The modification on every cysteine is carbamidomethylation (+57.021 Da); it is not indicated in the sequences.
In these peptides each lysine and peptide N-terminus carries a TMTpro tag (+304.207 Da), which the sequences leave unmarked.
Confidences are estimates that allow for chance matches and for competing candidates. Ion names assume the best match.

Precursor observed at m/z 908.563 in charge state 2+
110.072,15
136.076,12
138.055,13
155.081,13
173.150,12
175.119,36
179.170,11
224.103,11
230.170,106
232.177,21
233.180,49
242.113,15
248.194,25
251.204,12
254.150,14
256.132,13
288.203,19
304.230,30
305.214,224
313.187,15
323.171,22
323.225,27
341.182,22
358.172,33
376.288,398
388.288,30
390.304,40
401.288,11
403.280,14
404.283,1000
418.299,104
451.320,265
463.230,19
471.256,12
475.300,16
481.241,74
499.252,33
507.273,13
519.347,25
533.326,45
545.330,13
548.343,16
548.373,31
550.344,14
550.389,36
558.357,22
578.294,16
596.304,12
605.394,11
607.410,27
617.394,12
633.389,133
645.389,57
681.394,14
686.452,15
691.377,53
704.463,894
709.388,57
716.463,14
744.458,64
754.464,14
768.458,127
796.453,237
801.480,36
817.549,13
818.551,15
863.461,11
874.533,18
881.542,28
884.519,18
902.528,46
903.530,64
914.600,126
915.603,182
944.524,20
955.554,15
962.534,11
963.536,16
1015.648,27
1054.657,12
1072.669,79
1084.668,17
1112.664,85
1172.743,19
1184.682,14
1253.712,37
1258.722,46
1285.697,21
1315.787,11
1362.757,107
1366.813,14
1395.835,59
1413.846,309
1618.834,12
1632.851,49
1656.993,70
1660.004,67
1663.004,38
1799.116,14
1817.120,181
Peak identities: {"y1": 451.32, "y2": 550.39, "y3": 607.41, "y4": 704.46, "y5": 817.55, "y6": 914.60, "y7": 1015.65, "y8": 1072.67, "y11": 1315.79, "b1": 404.28, "b3": 558.36, "b4": 645.39, "b5": 744.46, "b6": 801.48, "b7": 902.53, "b9": 1112.66, "y4-H2O": 686.45, "y8-H2O": 1054.66, "b7-H2O": 884.52, "a1": 376.29, "a4": 617.39, "a5": 716.46, "a7": 874.53, "a9": 1084.67, "internal PG": 155.08, "internal PGS-H2O": 224.10, "internal PGS": 242.11, "internal PGV": 254.15, "internal PGSV": 341.18, "internal PGSVGT": 499.25, "tag ion": 305.21}
Putative peptide: VPGSVGTPLPGVK
How sure: 99%
Chemical formula: C71[13C]14H144N16[15N]4O22
Calculated mass: 1815.1115 Da
From protein: Malonate--CoA ligase ACSF3, mitochondrial (ACSF3, A0A9F5MUZ1)
Location: 405-417
Observed mass: 1815.111 Da
Order not fixed by the main ion series: none

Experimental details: The sample was prepared from Python bivittatus. Recorded for this sample: material: heart ventricle tissue; mixed: pooled feeding timepoints (TMT multiplex). The enzyme used for digestion was trypsin. Spectra were acquired on Q Exactive HF-X. Multiply charged fragments may be listed at their singly charged m/z, since the data were charge-deconvoluted.